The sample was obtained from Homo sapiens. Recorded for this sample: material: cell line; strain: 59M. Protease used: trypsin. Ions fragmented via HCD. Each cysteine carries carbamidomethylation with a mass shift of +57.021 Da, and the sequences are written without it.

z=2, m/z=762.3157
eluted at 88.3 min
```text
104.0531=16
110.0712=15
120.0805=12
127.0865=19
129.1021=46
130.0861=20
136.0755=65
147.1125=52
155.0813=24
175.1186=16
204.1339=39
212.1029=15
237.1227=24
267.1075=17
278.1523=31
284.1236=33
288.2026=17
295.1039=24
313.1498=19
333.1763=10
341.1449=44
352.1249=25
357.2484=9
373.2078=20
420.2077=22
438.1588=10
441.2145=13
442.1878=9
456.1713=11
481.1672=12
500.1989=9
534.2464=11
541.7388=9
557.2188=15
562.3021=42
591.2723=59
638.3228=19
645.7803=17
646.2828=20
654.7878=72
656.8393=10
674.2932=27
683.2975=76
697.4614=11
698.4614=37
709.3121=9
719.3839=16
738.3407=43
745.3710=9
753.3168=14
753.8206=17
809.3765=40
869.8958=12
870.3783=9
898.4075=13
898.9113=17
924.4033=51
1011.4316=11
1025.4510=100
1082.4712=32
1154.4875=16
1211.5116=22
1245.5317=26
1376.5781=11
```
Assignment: (carb)-DGPGETDAFGNSEGK - 0.99
PTMs: carbamylation on the N-terminus
Calculated mass: 1522.6172 Da
Mass error: -0.2 ppm
Protein's organism: Homo sapiens
Precursor neutral mass: 1522.617 Da
Residues the ladder does not order: none
Identified fragments: 147.1125 [y1 +K] | 204.1339 [y2 +G] | 333.1763 [y3 +E] | 420.2077 [y4 +S] | 534.2464 [y5 +N] | 591.2723 [y6 +G] | 738.3407 [y7 +F] | 809.3765 [y8 +A] | 924.4033 [y9 +D] | 1025.4510 [y10 +T] | 1154.4875 [y11 +E] | 1211.5116 [y12 +G] | 654.7878 [y13 2+ +P] | 683.2975 [y14 2+ +G] | 129.1021 [y1-H2O] | 130.0861 [y1-NH3] | 645.7803 [y13-H2O 2+] | 674.2932 [y14-H2O 2+] | 295.1039 [b3-H2O] | 352.1249 [b4-H2O] | 481.1672 [b5-H2O] | 127.0865 [internal GP-CO] | 155.0813 [internal GP] | 212.1029 [internal GPG] | 284.1236 [internal PGE] | 341.1449 [internal GPGE] | 500.1989 [internal PGETD] | 120.0805 [Imm-F] | 646.2828 [y13-H2O 2+ M+1]